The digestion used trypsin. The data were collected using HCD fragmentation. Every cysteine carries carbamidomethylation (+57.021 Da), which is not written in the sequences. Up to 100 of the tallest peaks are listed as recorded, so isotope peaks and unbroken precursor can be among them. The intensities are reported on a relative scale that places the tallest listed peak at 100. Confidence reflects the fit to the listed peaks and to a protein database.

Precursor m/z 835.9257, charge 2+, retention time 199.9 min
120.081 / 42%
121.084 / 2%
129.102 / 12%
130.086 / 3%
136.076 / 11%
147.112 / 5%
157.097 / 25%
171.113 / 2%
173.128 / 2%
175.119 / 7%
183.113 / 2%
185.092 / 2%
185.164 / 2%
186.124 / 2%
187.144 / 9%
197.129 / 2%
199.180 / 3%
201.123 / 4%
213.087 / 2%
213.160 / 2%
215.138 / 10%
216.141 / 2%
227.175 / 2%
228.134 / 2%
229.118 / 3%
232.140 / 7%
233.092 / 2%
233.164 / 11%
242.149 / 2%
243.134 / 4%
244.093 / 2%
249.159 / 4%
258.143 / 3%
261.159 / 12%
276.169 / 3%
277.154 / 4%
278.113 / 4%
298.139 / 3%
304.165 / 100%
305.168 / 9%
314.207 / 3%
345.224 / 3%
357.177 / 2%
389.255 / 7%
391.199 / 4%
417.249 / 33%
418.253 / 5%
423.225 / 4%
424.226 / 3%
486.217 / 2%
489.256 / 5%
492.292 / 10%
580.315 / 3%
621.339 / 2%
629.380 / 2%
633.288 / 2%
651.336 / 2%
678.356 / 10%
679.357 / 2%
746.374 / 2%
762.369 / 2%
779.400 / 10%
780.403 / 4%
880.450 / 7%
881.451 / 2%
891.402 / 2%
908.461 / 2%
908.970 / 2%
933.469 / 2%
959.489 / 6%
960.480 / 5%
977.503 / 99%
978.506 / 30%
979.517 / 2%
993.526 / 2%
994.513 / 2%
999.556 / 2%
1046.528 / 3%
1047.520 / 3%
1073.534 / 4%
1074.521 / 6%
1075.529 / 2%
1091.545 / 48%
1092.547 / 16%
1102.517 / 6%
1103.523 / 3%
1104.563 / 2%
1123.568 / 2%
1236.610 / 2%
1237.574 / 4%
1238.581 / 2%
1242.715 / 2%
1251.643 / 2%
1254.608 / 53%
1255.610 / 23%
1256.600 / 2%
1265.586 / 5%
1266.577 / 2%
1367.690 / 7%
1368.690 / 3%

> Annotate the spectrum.
175.119 [y1 +R]; 232.140 [y2 +G]; 345.224 [y3 +L]; 492.292 [y4 +F]; 621.339 [y5 +E]; 678.356 [y6 +G]; 779.400 [y7 +T]; 880.450 [y8 +T]; 977.503 [y9 +P]; 489.256 [y9++]; 1091.545 [y10 +N]; 1254.608 [y11 +Y]; 1367.690 [y12 +I]; 157.097 [b1 +[Carbamyl]-L]; 304.165 [b2 +F]; 417.249 [b3 +I]; 580.315 [b4 +Y]; 959.489 [y9-H2O]; 960.480 [y9-NH3]; 1073.534 [y10-H2O]; 1074.521 [y10-NH3]; 1236.610 [y11-H2O]; 1237.574 [y11-NH3]; 129.102 [a1]; 276.169 [a2]; 389.255 [a3]; 171.113 [int. LG]; 233.164 [int. FI-CO]; 249.159 [int. IY-CO]; 261.159 [int. FI]; 277.154 [int. IY]; 278.113 [int. YN]; 357.177 [int. PTTG]; 391.199 [int. IYN]; 486.217 [int. PTTGE]; 633.288 [int. PTTGEF]; 120.081 [imm. F]; 136.076 [imm. Y]; 121.084 [imm. F M+1]; 305.168 [b2 M+1]; 418.253 [b3 M+1]; 679.357 [y6 M+1]; 780.403 [y7 M+1]; 881.451 [y8 M+1]; 978.506 [y9 M+1]; 979.517 [y9 M+2]; 1075.529 [y10-NH3 M+1]; 1092.547 [y10 M+1]; 1238.581 [y11-NH3 M+1]; 1255.610 [y11 M+1]; 1368.690 [y12 M+1]

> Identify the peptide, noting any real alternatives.
[Carbamyl]-LFIYNPTTGEFLGR
Chance of being right: 0.99
Alternative assignments: nothing close

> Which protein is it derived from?
Sodium/potassium-transporting ATPase subunit beta-3 (ATP1B3, P54709), residues 18 to 31.